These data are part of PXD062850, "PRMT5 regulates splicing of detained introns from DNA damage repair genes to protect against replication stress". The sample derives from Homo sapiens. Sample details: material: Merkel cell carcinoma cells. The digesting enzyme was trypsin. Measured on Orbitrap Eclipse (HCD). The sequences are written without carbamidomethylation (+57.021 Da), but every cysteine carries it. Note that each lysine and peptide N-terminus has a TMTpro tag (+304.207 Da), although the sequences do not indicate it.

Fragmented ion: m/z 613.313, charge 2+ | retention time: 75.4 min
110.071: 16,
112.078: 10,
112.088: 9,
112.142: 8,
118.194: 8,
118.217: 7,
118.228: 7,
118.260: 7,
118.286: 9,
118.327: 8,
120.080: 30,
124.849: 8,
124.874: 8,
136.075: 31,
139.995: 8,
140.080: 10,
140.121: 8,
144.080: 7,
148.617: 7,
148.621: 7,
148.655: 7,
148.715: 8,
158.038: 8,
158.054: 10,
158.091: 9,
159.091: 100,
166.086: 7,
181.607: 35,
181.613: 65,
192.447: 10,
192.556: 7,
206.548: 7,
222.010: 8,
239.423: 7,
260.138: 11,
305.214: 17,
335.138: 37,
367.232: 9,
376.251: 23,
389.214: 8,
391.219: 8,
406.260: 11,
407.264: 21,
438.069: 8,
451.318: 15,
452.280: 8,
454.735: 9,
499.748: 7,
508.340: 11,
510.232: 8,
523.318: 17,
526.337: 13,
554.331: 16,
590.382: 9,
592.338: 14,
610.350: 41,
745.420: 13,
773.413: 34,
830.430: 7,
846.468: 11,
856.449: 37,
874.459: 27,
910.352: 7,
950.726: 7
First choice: AFSYTWF - 0.98
Matched intensity: 42%
Cleavages seen: 6 of 6
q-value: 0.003
Cleavage: one end was not made by the enzyme
Explained peaks: 120.080 = imm. F; 136.075 = imm. Y; 159.091 = imm. W; 166.086 = y1+; 305.214 = whole tag; 376.251 = b1+; 523.318 = b2+; 592.338 = b3-H2O+; 610.350 = b3+; 745.420 = a4+; 773.413 = b4+; 846.468 = a5+; 856.449 = b5-H2O+; 874.459 = b5+